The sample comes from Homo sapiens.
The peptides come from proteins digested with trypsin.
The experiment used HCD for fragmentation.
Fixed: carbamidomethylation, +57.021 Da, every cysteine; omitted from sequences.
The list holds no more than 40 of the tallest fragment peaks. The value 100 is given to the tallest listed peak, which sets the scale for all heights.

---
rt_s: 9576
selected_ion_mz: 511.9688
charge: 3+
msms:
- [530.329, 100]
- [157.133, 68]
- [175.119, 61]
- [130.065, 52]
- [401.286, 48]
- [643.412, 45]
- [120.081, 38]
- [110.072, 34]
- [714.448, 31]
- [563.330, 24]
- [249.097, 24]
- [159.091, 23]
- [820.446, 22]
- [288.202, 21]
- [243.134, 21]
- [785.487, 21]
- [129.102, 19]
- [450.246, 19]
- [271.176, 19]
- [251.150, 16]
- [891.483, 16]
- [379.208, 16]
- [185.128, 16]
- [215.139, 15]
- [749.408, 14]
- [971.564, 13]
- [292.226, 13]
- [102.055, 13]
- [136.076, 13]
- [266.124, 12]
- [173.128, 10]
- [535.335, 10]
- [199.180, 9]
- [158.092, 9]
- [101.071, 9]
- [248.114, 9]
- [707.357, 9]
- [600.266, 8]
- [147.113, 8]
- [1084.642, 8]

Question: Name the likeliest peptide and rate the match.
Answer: AIQHLWAAIEIIR (firm)

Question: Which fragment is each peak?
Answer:
m/z 530.329: y4
m/z 157.133: a2
m/z 175.119: y1
m/z 401.286: y3
m/z 643.412: y5
m/z 110.072: imm(H)
m/z 714.448: y6
m/z 563.330: b5
m/z 159.091: imm(W)
m/z 820.446: b7
m/z 288.202: y2
m/z 243.134: internal IE
m/z 785.487: y7
m/z 450.246: b4
m/z 271.176: y2-NH3
m/z 251.150: internal HL
m/z 891.483: b8
m/z 379.208: internal IQH
m/z 185.128: b2
m/z 215.139: internal IE-CO
m/z 749.408: b6
m/z 971.564: y8
m/z 102.055: imm(E)
m/z 266.124: internal QH
m/z 535.335: a5
m/z 158.092: y1-NH3
m/z 101.071: imm(Q)
m/z 1084.642: y9

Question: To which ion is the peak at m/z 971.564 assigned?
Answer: m/z 971.564 corresponds to y8, i.e. the last 8 residues (WAAIEIIR), charge 1+.

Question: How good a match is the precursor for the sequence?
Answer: Computed m/z 511.9682, giving +1.2 ppm error.

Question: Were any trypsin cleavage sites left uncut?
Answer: There are none.